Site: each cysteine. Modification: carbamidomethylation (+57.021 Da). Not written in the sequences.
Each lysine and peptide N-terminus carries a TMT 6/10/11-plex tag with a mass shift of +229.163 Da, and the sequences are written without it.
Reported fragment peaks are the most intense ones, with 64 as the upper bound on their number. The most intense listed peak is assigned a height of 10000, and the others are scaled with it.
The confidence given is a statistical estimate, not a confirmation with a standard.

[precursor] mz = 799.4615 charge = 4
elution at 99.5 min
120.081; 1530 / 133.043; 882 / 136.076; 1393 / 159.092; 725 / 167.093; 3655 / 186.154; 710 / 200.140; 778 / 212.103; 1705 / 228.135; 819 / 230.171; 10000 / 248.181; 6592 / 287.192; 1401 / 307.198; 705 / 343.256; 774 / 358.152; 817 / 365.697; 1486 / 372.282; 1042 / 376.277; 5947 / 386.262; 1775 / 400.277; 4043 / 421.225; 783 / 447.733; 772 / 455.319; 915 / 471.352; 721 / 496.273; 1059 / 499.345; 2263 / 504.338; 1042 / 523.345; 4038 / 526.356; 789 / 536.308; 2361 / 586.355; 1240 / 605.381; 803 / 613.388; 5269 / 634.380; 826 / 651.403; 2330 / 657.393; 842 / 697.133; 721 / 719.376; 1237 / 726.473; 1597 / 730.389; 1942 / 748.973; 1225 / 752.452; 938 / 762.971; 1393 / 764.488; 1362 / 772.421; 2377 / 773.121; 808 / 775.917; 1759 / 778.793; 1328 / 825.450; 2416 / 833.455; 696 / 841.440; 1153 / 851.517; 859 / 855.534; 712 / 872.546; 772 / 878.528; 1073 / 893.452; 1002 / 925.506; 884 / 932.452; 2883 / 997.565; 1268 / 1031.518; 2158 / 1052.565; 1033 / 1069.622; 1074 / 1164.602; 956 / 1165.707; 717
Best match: GLVNLQSGAPKPEENPNLNIQFK
Est. probability: 0.99
Formula: C135[13C]12H239N34[15N]3O41
Monoisotopic mass: 3193.8068 Da
Intensity explained: 41%
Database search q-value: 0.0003
Source protein: AP-3 complex subunit mu-1 (Ap3m1, Q9JKC8)
Location: 356-378
Observed mass: 3193.817 Da
Matched peaks: 230.171: intact tag, 376.277: y1, 613.388: b4, 400.277: b2, 523.345: y2, 651.403: y3, 499.345: b3, 726.473: b5, 120.081: imm(F), 287.192: b1, 764.488: y4, 1069.622: b9, 878.528: y5, 372.282: a2, 634.380: y3-NH3, 526.356: internal-APK, 471.352: a3

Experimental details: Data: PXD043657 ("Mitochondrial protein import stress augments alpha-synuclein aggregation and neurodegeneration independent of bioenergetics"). Sampled organism(s): Mus musculus. Recorded for this sample: material: spinal cord, Triton X-100 insoluble fraction; extract: 0.5% Triton X-100 insoluble fraction. Digest: trypsin. What were the spectra measured on? Orbitrap Fusion Lumos.